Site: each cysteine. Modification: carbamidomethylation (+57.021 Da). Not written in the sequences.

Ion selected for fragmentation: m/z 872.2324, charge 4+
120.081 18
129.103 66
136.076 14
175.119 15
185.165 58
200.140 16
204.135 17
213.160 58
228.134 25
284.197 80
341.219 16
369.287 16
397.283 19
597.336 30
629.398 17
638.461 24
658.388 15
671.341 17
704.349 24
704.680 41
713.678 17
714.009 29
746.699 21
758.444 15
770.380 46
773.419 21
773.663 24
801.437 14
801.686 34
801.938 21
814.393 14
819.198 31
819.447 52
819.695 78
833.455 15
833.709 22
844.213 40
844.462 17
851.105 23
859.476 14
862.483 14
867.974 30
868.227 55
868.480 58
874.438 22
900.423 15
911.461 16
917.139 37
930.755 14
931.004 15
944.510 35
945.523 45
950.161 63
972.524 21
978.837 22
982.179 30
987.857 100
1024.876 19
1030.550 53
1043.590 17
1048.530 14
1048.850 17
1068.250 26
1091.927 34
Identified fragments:
mz,ion
120.081,immonium F
136.076,immonium Y
175.119,y1
185.165,a2
213.160,b2
284.197,b3
341.219,internal LVQ
369.287,a4
397.283,b4
597.336,y9++
638.461,b6
770.380,y12-NH3++
801.437,y26++++
801.686,y26++++ iso1
801.938,y26++++ iso2
819.198,y27++++
819.447,y27++++ iso1
819.695,y27++++ iso2
867.974,precursor-NH3++++
868.227,precursor-NH3++++ iso1
868.480,precursor-NH3++++ iso2
874.438,y21+++
917.139,y22+++
950.161,y23+++
987.857,y24+++
1030.550,y25+++
1068.250,y26+++
1091.927,y27+++
Putative IDs: {"LVALKLVQASEELLREHYAELRERPFYGR": "probable"}
Chemical formula: C158H253N45O44; Calculated monoisotopic mass: 3484.8943 Da; Precursor error: +1.8 ppm; Bonds covered: 9 of 28; Protein match: Nucleoside diphosphate kinase 3 (NME3, Q13232); Location: 52-80; Organism: Homo sapiens; Observed mass: 3484.900 Da

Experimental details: The sample analysed here came from Homo sapiens. Proteins were proteolysed with trypsin. Fragmentation technique: HCD.